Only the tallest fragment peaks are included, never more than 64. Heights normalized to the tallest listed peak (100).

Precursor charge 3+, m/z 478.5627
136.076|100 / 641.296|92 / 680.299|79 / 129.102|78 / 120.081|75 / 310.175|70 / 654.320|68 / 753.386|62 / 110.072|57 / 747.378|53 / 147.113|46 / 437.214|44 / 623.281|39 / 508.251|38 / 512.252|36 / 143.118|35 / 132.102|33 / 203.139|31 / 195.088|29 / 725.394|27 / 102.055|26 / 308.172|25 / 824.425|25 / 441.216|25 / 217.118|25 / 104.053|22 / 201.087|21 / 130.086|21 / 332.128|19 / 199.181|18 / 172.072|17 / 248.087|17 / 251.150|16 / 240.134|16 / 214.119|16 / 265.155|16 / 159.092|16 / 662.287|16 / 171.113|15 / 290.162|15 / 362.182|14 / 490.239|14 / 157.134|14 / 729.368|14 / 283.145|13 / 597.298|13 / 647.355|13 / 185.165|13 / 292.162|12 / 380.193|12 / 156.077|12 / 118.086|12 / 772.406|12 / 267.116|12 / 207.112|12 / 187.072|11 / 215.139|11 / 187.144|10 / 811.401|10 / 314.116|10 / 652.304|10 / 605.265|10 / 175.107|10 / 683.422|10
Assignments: 102.055 imm. E; 104.053 imm. M; 110.072 imm. H; 129.102 y1-18; 130.086 y1-17; 136.076 imm. Y; 143.118 internal GI-28; 147.113 y1; 171.113 internal GI; 187.072 internal AD; 195.088 b2; 201.087 internal EA; 290.162 b3-18; 308.172 b3; 310.175 y2; 314.116 internal EAM-18; 332.128 internal EAM; 437.214 b4; 441.216 y3; 490.239 b5-18; 508.251 b5; 512.252 y4; 605.265 b6-18; 623.281 b6; 641.296 y5; 652.304 a7; 662.287 b7-18; 680.299 b7; 811.401 y7
Candidates, best first: {"HGIEADGIEAMYK": "very strong"}
Error: +0.4 ppm; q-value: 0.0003; Protein's organism: Nematostella vectensis; Observed mass: 1432.666 Da; Order not shown by the fragments: H1-G2

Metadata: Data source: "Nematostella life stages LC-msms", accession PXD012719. The sample derives from Nematostella vectensis. The peptides come from proteins digested with trypsin. The data come from Q Exactive. Fragment peaks have been charge-reduced to 1+ wherever their charge could be determined.